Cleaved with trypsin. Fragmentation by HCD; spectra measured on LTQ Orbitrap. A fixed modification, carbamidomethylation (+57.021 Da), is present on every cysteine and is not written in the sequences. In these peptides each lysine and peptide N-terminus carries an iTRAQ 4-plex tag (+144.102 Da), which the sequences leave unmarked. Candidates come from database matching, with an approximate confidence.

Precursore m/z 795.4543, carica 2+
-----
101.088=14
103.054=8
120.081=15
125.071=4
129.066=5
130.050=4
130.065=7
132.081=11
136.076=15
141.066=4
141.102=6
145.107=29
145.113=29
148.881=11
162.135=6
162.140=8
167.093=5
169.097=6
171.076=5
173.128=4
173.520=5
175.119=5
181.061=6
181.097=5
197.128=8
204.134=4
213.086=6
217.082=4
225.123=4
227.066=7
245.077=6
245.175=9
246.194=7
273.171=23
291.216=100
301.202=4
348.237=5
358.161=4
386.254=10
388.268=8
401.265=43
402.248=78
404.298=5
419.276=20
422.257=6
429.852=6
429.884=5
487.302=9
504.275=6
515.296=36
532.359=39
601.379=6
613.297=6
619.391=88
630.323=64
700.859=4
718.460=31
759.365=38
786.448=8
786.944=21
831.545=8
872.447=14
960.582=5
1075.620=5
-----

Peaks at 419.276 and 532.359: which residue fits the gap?
The observed gap, 113.083, agrees with the residue mass of leucine or isoleucine (L/I), 113.084.

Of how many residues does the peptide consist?
11 residues.

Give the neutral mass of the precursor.
1588.894 Da, obtained as 2 × (m/z − 1.00728).

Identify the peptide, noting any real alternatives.
1) QLEDELVSLQK | confident

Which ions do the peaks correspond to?
y(1) = 291.216; y(2) = 419.276; y(3) = 532.359; y(4) = 619.391; y(5) = 718.460; y(6) = 831.545; y(7) = 960.582; y(8) = 1075.620; b(1) = 273.171; b(2) = 386.254; b(3) = 515.296; b(4) = 630.323; b(5) = 759.365; b(6) = 872.447; y(2)-18 = 401.265; y(2)-17 = 402.248; y(4)-18 = 601.379; b(4)-17 = 613.297; a(1) = 245.175; a(3) = 487.302; precursor-18^2+ = 786.448; precursor-17^2+ = 786.944; internal ED-28 = 217.082; internal ED-18 = 227.066; internal ED = 245.077; internal LED = 358.161

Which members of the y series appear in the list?
y1, y2, y3, y4, y5, y6, y7 and y8.